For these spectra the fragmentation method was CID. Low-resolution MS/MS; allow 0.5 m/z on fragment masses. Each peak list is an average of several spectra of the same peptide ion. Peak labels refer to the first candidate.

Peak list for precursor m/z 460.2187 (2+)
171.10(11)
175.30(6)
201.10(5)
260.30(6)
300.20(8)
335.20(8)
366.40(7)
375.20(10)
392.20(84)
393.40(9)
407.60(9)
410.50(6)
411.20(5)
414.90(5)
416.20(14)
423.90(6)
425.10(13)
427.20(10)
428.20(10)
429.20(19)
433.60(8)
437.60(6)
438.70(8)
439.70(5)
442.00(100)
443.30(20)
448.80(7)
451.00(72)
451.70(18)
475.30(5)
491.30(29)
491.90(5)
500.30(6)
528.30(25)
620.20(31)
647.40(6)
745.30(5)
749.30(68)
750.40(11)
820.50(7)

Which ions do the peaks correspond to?
y3: 392.20
precursor-H2O++: 451.00
y6: 749.30
y5: 620.20
y4: 491.30
b5: 528.30
b4: 429.20
b2: 171.10
y6 isotope: 750.40
y3-NH3 or y6++: 375.20
y3 isotope: 393.40
b3: 300.20
y2: 335.20
y7: 820.50
a5: 500.30
b4-H2O: 411.20
b7: 745.30

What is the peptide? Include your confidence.
VAEEVGC[Carbamidomethyl]R
Confidence in the match: confident, 99%
Other possibilities: none

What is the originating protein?
Pre-mRNA-splicing factor ATP-dependent RNA helicase prp22 (prp22, O42643), residues 576 to 583.